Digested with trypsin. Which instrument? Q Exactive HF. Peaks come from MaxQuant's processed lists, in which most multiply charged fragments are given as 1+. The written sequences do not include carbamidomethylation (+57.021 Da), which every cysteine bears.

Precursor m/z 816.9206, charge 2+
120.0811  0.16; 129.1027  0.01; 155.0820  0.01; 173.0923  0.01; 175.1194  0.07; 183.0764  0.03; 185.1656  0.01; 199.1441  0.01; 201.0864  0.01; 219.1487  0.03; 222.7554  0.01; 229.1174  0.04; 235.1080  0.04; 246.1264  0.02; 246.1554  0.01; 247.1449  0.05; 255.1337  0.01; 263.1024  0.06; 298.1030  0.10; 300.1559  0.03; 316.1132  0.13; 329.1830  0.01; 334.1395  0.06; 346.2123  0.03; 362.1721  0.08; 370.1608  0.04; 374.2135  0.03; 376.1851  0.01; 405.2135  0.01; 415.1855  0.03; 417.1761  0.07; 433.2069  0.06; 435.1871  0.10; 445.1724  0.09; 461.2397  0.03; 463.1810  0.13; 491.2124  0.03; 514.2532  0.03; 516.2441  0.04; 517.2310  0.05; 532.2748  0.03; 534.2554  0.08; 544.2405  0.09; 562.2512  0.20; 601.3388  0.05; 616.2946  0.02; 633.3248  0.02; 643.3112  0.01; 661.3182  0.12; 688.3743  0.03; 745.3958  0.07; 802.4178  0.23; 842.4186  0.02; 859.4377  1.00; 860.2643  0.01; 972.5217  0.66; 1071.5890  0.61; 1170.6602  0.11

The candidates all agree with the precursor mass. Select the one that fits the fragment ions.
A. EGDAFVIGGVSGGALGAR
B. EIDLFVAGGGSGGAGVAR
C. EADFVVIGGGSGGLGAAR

Option C: EADFVVIGGGSGGLGAAR. Matched b and y ions stand at 4 for A, 2 for B and 16 for C.

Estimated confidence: 99%
Annotation: imm. F = 120.0811, a2+ = 173.0923, y1+ = 175.1194, b2-H2O+ = 183.0764, VV internal = 199.1441, b2+ = 201.0864, FV-CO internal = 219.1487, DF-CO internal = 235.1080, y2+ = 246.1554, FV internal = 247.1449, DF internal = 263.1024, b3-H2O+ = 298.1030, b3+ = 316.1132, ADF internal = 334.1395, FVV internal = 346.2123, DFV internal = 362.1721, y4+ = 374.2135, ADFV internal = 433.2069, a4+ = 435.1871, b4-H2O+ = 445.1724, DFVV internal = 461.2397, b4+ = 463.1810, a5+ = 534.2554, b5-H2O+ = 544.2405, b5+ = 562.2512, y7+ = 601.3388, a6+ = 633.3248, b6-H2O+ = 643.3112, b6+ = 661.3182, y8+ = 688.3743, y9+ = 745.3958, y10+ = 802.4178, y11-NH3+ = 842.4186, y11+ = 859.4377, y12+ = 972.5217, y13+ = 1071.5890, y14+ = 1170.6602